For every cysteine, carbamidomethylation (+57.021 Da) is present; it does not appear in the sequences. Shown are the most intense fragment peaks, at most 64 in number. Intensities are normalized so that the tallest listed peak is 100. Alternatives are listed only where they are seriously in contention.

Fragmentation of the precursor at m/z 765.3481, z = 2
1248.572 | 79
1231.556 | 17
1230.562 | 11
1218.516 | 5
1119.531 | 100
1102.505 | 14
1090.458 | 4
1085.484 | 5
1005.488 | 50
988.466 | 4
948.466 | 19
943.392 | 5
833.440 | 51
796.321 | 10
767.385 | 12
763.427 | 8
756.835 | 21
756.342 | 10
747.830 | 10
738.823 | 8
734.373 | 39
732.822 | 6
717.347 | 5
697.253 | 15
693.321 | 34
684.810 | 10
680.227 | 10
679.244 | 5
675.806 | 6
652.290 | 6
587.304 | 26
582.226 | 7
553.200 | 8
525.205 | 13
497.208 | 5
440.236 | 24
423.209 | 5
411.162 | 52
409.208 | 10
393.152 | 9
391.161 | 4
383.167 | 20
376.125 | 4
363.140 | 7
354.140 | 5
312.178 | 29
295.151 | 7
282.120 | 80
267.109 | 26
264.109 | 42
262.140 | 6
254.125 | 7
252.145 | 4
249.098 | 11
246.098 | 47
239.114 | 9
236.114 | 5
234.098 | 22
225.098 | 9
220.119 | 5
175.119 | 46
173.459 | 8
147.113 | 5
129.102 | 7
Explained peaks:
m/z 175.12: y1
m/z 312.18: y2
m/z 440.24: y3
m/z 587.30: y4
m/z 734.37: y5
m/z 833.44: y6
m/z 948.47: y7
m/z 1005.49: y8
m/z 1119.53: y9
m/z 1248.57: y10
m/z 693.32: y11++
m/z 282.12: b3
m/z 411.16: b4
m/z 525.21: b5
m/z 582.23: b6
m/z 697.25: b7
m/z 796.32: b8
m/z 943.39: b9
m/z 1090.46: b10
m/z 1218.52: b11
m/z 295.15: y2-NH3
m/z 423.21: y3-NH3
m/z 717.35: y5-NH3
m/z 988.47: y8-NH3
m/z 1102.51: y9-NH3
m/z 1230.56: y10-H2O
m/z 1231.56: y10-NH3
m/z 684.81: y11-NH3++
m/z 264.11: b3-H2O
m/z 393.15: b4-H2O
m/z 679.24: b7-H2O
m/z 680.23: b7-NH3
m/z 254.13: a3
m/z 383.17: a4
m/z 497.21: a5
m/z 756.34: prec-H2O++
m/z 756.84: prec-NH3++
m/z 225.10: int. SH
m/z 239.11: int. HE-CO
m/z 249.10: int. HE-H2O
m/z 267.11: int. HE
m/z 354.14: int. SHE
Candidate peptides: {"GSHENGDVFFQHR": "99%"}
Formula: C66H92N22O21
Calculated monoisotopic mass: 1528.6807 Da
Share of listed intensity explained: 83%
Precursor neutral mass: 1528.682 Da

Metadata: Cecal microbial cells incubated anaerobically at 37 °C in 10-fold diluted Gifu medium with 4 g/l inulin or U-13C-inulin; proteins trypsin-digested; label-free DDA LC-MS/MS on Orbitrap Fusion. Protease used: trypsin. Mass spectrometer: Orbitrap Fusion. Fragmentation method: HCD.